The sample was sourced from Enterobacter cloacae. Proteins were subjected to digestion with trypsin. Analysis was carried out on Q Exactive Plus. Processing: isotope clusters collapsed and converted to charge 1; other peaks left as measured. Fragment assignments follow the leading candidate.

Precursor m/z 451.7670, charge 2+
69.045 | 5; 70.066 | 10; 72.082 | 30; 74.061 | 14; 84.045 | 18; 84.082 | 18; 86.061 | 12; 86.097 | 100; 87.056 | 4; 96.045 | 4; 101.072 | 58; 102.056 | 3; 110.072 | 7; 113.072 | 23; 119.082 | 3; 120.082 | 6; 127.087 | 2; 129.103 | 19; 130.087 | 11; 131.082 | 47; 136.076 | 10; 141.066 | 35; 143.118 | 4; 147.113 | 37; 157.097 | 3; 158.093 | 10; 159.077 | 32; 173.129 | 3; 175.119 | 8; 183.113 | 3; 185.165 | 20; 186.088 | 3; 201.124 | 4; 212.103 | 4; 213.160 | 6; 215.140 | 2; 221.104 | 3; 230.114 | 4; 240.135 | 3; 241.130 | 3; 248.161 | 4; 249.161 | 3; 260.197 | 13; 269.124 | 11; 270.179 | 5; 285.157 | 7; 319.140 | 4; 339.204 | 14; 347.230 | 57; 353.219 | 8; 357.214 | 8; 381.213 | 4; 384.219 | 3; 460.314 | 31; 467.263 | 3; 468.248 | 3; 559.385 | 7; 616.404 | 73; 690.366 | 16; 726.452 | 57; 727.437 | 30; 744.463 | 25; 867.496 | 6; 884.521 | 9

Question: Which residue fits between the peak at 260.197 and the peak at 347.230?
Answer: Difference 87.033, in line with serine (S) (residue mass 87.032).

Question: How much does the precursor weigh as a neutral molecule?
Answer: The neutral mass is 901.519 Da, from (m/z − 1.00728) × 2.

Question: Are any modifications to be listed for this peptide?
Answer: None.

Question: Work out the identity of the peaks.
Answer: y1 at 147.113 | y2 at 260.197 | y3 at 347.230 | y4 at 460.314 | y5 at 559.385 | y6 at 616.404 | y7 at 744.463 | b2 at 159.077 | y1-H2O at 129.103 | y1-NH3 at 130.087 | y7-H2O at 726.452 | y7-NH3 at 727.437 | b2-H2O at 141.066 | b3-H2O at 269.124 | a2 at 131.082 | internal-GV at 157.097 | internal-QG-CO at 158.093 | internal-IS-CO at 173.129 | internal-IS-H2O at 183.113 | internal-VI-CO at 185.165 | internal-QG at 186.088 | internal-IS at 201.124 | internal-TQ-H2O at 212.103 | internal-VI at 213.160 | internal-TQ at 230.114 | internal-QGV at 285.157 | internal-GVIS at 357.214 | Imm-V at 72.082 | Imm-T at 74.061 | Imm-Q-NH3 at 84.045 | Imm-K-NH3 at 84.082 | Imm-L/I at 86.097 | Imm-Q at 101.072

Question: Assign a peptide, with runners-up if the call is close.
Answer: GTQGVISIK (99%)

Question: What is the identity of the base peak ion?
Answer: m/z: 86.097 | Ion: Imm-L/I | Description: the immonium ion of leucine or isoleucine

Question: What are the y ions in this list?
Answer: y1, y2, y3, y4, y5, y6 and y7.

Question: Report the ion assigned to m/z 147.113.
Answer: m/z 147.113 is y1: the last residue (K), charge 1+.

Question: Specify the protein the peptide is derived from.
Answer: DNA gyrase subunit A (gyrA, A0A7H8UF28), residues 767 to 775.